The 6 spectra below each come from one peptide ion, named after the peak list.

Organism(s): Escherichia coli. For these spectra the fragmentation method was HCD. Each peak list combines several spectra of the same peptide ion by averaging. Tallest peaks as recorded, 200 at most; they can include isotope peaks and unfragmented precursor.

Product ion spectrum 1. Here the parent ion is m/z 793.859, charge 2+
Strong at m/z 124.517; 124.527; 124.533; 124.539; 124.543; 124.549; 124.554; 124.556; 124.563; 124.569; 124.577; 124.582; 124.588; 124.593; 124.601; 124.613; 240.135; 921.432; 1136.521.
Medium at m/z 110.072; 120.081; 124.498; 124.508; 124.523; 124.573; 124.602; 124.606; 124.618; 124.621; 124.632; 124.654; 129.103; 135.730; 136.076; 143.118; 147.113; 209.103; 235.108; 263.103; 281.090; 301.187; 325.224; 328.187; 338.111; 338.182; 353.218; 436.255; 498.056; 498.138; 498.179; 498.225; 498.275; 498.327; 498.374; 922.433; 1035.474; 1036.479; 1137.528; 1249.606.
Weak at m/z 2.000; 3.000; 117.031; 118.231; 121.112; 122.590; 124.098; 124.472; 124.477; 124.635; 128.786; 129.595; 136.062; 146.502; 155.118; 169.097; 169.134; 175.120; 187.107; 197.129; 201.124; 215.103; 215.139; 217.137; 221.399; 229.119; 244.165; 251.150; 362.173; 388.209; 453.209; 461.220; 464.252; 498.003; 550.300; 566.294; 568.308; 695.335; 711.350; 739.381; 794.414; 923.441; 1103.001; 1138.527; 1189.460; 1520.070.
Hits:
* S(+79.97)LGITNPEEIDRY [0.90]
Source protein: UPF0325 protein YaeH (yaeH, P62768) | Residues: 7-19
Marked peaks:
| m/z | ion |
|---|---|
| 338.182 | y2 |
| 453.209 | y3 |
| 566.294 | y4 |
| 695.335 | y5 |
| 921.432 | y7 |
| 461.220 | y7++ |
| 1035.474 | y8 |
| 1136.521 | y9 |
| 1249.606 | y10 |
| 281.090 | b2 |
| 338.111 | b3 |
| 240.135 | b3-H3PO4 |
| 353.218 | b4-H3PO4 |
| 568.308 | b6-H3PO4 |
| 136.076 | Y immonium |
| 922.433 | y7 13C |
| 923.441 | y7 13C2 |
| 1036.479 | y8 13C |
| 1137.528 | y9 13C |
| 1138.527 | y9 13C2 |

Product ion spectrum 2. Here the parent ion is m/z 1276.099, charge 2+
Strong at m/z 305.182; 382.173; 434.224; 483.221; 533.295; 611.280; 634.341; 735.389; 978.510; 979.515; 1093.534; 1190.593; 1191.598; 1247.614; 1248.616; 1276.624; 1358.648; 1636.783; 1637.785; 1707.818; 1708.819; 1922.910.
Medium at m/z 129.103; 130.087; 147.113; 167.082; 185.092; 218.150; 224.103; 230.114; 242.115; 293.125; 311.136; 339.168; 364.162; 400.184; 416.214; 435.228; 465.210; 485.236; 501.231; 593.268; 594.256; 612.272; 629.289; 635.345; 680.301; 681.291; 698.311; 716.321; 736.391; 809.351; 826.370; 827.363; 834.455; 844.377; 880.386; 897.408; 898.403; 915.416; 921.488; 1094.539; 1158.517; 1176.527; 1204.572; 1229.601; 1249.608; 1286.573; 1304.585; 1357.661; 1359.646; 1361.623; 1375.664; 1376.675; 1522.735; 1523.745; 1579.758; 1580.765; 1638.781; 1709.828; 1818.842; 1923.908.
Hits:
* SGPSATQSQAGGFQGPN(+0.98)GSVTTVESAK [0.99]
Source protein: Protein YgiW (ygiW, P0ADU5) | Residues: 27-53
Marked peaks:
| m/z | ion |
|---|---|
| 147.113 | y1 |
| 218.150 | y2 |
| 305.182 | y3 |
| 434.224 | y4 |
| 533.295 | y5 |
| 634.341 | y6 |
| 735.389 | y7 |
| 834.455 | y8 |
| 921.488 | y9 |
| 978.510 | y10 |
| 1093.534 | y11 |
| 1190.593 | y12 |
| 1247.614 | y13 |
| 1375.664 | y14 |
| 1522.735 | y15 |
| 1579.758 | y16 |
| 1636.783 | y17 |
| 1707.818 | y18 |
| 1922.910 | y20 |
| 242.115 | b3 |
| 400.184 | b5 |
| 501.231 | b6 |
| 629.289 | b7 |
| 716.321 | b8 |
| 844.377 | b9 |
| 915.416 | b10 |
| 1176.527 | b13 |
| 1304.585 | b14 |
| 129.103 | y1-H2O |
| 130.087 | y1-NH3 |
| 416.214 | y4-H2O |
| 1229.601 | y13-H2O |
| 1357.661 | y14-H2O |
| 1358.648 | y14-NH3 |
| 1818.842 | y19-NH3 |
| 224.103 | b3-H2O |
| 311.136 | b4-H2O |
| 382.173 | b5-H2O |
| 483.221 | b6-H2O |
| 611.280 | b7-H2O |
| 698.311 | b8-H2O |
| 826.370 | b9-H2O |
| 897.408 | b10-H2O |
| 1158.517 | b13-H2O |
| 1286.573 | b14-H2O |
| 167.082 | internal-PS-H2O |
| 185.092 | internal-PS |
| 230.114 | internal-TQ |
| 485.236 | internal-PSATQ |
| 435.228 | y4 13C |
| 635.345 | y6 13C |
| 736.391 | y7 13C |
| 827.363 | b9-H2O 13C |
| 898.403 | b10-H2O 13C |
| 979.515 | y10 13C |
| 1094.539 | y11 13C |
| 1191.598 | y12 13C |
| 1248.616 | y13 13C |
| 1249.608 | y13 13C2 |
| 1359.646 | y14-NH3 13C |
| 1376.675 | y14 13C |
| 1523.745 | y15 13C |
| 1580.765 | y16 13C |
| 1637.785 | y17 13C |
| 1638.781 | y17 13C2 |
| 1708.819 | y18 13C |
| 1709.828 | y18 13C2 |
| 1923.908 | y20 13C |

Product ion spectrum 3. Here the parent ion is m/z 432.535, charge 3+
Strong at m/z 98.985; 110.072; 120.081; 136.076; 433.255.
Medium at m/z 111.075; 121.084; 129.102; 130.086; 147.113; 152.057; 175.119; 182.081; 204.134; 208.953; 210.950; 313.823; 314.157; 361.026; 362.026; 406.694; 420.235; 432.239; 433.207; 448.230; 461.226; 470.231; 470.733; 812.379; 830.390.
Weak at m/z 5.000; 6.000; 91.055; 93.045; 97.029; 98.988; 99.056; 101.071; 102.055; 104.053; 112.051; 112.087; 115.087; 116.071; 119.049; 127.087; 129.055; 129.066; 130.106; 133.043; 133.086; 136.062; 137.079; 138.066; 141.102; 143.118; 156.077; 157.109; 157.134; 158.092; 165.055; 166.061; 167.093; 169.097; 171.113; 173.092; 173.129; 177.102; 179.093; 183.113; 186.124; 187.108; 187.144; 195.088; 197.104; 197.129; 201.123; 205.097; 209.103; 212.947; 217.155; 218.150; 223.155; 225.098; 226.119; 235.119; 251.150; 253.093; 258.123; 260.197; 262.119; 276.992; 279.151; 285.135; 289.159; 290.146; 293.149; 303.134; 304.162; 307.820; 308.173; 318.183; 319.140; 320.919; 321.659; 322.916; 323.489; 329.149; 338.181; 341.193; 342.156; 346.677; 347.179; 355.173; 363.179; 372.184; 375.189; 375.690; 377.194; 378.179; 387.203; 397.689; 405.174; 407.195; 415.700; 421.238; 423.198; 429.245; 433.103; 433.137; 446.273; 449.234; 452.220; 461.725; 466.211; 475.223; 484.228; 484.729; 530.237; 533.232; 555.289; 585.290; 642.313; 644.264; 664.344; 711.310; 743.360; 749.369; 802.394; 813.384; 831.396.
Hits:
* RYGAHGTSHFY [0.99]
Source protein: Acetate kinase (ackA, P0A6A3) | Residues: 178-188
Marked peaks:
| m/z | ion |
|---|---|
| 182.081 | y1 |
| 329.149 | y2 |
| 466.211 | y3 |
| 711.310 | y6 |
| 377.194 | b3 |
| 448.230 | b4 |
| 585.290 | b5 |
| 293.149 | b5++ |
| 642.313 | b6 |
| 321.659 | b6++ |
| 743.360 | b7 |
| 372.184 | b7++ |
| 830.390 | b8 |
| 415.700 | b8++ |
| 484.228 | b9++ |
| 363.179 | b7-H2O++ |
| 812.379 | b8-H2O |
| 406.694 | b8-H2O++ |
| 475.223 | b9-H2O++ |
| 420.235 | a4 |
| 802.394 | a8 |
| 101.071 | internal-GA-CO |
| 129.066 | internal-GA |
| 167.093 | internal-HG-CO |
| 195.088 | internal-HG |
| 197.104 | internal-SH-CO |
| 209.103 | internal-AH |
| 225.098 | internal-SH |
| 285.135 | internal-HF |
| 110.072 | H immonium |
| 112.087 | R-NH3 immonium |
| 120.081 | F immonium |
| 136.076 | Y immonium |
| 111.075 | H immonium 13C |
| 121.084 | F immonium 13C |
| 137.079 | Y immonium 13C |
| 407.195 | b8-H2O++ 13C |
| 421.238 | a4 13C |
| 449.234 | b4 13C |
| 484.729 | b9++ 13C |
| 813.384 | b8-H2O 13C |
| 831.396 | b8 13C |

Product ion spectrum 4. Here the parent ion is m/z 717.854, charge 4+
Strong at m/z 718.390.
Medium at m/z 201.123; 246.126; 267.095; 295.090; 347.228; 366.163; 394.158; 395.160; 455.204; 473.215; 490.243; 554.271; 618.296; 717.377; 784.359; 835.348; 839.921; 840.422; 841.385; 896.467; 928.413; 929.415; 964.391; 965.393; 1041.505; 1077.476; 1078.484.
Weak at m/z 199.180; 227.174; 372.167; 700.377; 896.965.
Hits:
* RGFEQC(+57.02)GELLSENMINGRPIC(+57.02)LFK [0.90]
Source protein: Protein YecM (yecM, P52007) | Residues: 58-81
Marked peaks:
| m/z | ion |
|---|---|
| 839.921 | y14++ |
| 896.467 | y15++ |
| 490.243 | b4 |
| 618.296 | b5 |
| 835.348 | b7 |
| 964.391 | b8 |
| 1077.476 | b9 |
| 473.215 | b4-NH3 |
| 840.422 | y14++ 13C |
| 896.965 | y15++ 13C |
| 965.393 | b8 13C |
| 1078.484 | b9 13C |

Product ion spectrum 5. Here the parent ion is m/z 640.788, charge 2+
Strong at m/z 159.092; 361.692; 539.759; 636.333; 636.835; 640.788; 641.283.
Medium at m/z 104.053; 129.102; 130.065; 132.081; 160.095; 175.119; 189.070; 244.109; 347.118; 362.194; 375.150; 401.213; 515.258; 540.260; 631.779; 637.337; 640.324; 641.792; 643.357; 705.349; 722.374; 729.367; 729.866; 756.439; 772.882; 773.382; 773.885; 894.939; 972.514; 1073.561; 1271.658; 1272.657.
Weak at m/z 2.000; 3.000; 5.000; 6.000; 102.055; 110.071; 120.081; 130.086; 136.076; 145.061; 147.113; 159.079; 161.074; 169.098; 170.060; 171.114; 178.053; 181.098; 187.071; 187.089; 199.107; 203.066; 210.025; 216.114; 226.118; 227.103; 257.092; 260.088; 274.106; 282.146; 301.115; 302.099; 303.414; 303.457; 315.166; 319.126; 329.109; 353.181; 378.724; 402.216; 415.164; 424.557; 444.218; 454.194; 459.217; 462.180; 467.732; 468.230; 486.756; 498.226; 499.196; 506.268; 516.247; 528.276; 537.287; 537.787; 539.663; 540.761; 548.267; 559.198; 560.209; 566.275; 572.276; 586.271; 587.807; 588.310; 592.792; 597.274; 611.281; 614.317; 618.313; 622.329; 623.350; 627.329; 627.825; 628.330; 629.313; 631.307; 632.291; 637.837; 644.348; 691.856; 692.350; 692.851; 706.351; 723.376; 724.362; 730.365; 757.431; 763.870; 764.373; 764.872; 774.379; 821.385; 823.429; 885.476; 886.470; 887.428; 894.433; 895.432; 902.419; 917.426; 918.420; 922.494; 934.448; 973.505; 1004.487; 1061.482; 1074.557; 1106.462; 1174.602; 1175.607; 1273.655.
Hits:
* SDGSPDPYMRR [0.99]
Marked peaks:
| m/z | ion |
|---|---|
| 175.119 | y1 |
| 722.374 | y5 |
| 361.692 | y5++ |
| 934.448 | y7 |
| 467.732 | y7++ |
| 539.759 | y9++ |
| 597.274 | y10++ |
| 203.066 | b2 |
| 260.088 | b3 |
| 347.118 | b4 |
| 559.198 | b6 |
| 1106.462 | b10 |
| 705.349 | y5-NH3 |
| 353.181 | y5-NH3++ |
| 917.426 | y7-NH3 |
| 459.217 | y7-NH3++ |
| 1061.482 | y9-NH3 |
| 329.109 | b4-H2O |
| 319.126 | a4 |
| 631.779 | parent-H2O++ |
| 640.788 | parent++ |
| 548.267 | internal-PYMR |
| 104.053 | M immonium |
| 136.076 | Y immonium |
| 362.194 | y5++ 13C |
| 468.230 | y7++ 13C |
| 540.260 | y9++ 13C |
| 540.761 | y9++ 13C2 |
| 560.209 | b6 13C |
| 632.291 | parent-H2O++ 13C |
| 641.283 | parent++ 13C |
| 641.792 | parent++ 13C2 |
| 706.351 | y5-NH3 13C |
| 723.376 | y5 13C |
| 918.420 | y7-NH3 13C |

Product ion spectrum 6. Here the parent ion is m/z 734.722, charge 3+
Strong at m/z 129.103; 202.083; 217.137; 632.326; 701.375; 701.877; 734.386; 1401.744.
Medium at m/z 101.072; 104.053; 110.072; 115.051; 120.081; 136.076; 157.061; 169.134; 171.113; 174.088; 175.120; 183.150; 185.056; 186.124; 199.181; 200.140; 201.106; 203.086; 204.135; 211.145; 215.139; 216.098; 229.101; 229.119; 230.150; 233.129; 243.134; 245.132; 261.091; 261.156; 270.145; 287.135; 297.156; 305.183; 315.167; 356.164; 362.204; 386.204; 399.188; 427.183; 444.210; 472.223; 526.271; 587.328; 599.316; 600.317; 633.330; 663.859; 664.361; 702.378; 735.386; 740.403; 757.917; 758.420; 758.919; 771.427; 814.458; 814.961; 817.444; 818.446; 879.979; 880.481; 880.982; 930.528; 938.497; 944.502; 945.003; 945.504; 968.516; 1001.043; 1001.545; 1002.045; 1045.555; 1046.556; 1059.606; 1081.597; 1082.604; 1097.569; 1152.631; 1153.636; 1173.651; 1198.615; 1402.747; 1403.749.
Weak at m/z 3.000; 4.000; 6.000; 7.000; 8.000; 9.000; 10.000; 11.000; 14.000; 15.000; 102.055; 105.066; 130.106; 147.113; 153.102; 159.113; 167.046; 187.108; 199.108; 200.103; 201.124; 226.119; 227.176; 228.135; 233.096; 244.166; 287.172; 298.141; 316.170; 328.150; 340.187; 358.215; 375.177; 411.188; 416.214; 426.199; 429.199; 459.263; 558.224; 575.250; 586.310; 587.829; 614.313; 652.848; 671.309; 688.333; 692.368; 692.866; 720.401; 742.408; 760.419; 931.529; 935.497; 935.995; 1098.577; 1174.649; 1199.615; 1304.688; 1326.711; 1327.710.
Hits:
* SNLEMLLPMKDIGKPTETKG [0.99]
Marked peaks:
| m/z | ion |
|---|---|
| 204.135 | y2 |
| 305.183 | y3 |
| 632.326 | y6 |
| 760.419 | y7 |
| 817.444 | y8 |
| 930.528 | y9 |
| 1045.555 | y10 |
| 1173.651 | y11 |
| 587.328 | y11++ |
| 1304.688 | y12 |
| 652.848 | y12++ |
| 1401.744 | y13 |
| 701.375 | y13++ |
| 757.917 | y14++ |
| 814.458 | y15++ |
| 879.979 | y16++ |
| 944.502 | y17++ |
| 1001.043 | y18++ |
| 202.083 | b2 |
| 315.167 | b3 |
| 444.210 | b4 |
| 575.250 | b5 |
| 688.333 | b6 |
| 186.124 | y2-H2O |
| 187.108 | y2-NH3 |
| 416.214 | y4-H2O |
| 614.313 | y6-H2O |
| 742.408 | y7-H2O |
| 692.368 | y13-H2O++ |
| 935.497 | y17-H2O++ |
| 185.056 | b2-NH3 |
| 297.156 | b3-H2O |
| 298.141 | b3-NH3 |
| 426.199 | b4-H2O |
| 427.183 | b4-NH3 |
| 558.224 | b5-NH3 |
| 671.309 | b6-NH3 |
| 174.088 | a2 |
| 287.172 | a3 |
| 171.113 | internal-IG |
| 183.150 | internal-LP-CO |
| 199.108 | internal-PT |
| 199.181 | internal-LL-CO |
| 200.140 | internal-NL-CO |
| 201.106 | internal-PM-CO |
| 201.124 | internal-DI-CO |
| 211.145 | internal-LP |
| 215.139 | internal-LE-CO |
| 217.137 | internal-ML-CO |
| 227.176 | internal-LL |
| 228.135 | internal-NL |
| 229.101 | internal-PM |
| 229.119 | internal-DI |
| 230.150 | internal-TK |
| 233.096 | internal-EM-CO |
| 243.134 | internal-LE |
| 245.132 | internal-ML |
| 261.091 | internal-EM |
| 328.150 | internal-PTE |
| 358.215 | internal-MLL |
| 375.177 | internal-MKD |
| 429.199 | internal-PTET |
| 472.223 | internal-PMKD |
| 102.055 | E immonium |
| 104.053 | M immonium |
| 203.086 | b2 13C |
| 316.170 | b3 13C |
| 587.829 | y11++ 13C |
| 633.330 | y6 13C |
| 692.866 | y13-H2O++ 13C |
| 701.877 | y13++ 13C |
| 702.378 | y13++ 13C2 |
| 758.420 | y14++ 13C |
| 758.919 | y14++ 13C2 |
| 814.961 | y15++ 13C |
| 818.446 | y8 13C |
| 880.481 | y16++ 13C |
| 880.982 | y16++ 13C2 |
| 931.529 | y9 13C |
| 935.995 | y17-H2O++ 13C |
| 945.003 | y17++ 13C |
| 945.504 | y17++ 13C2 |
| 1001.545 | y18++ 13C |
| 1002.045 | y18++ 13C2 |
| 1046.556 | y10 13C |
| 1174.649 | y11 13C |
| 1402.747 | y13 13C |
| 1403.749 | y13 13C2 |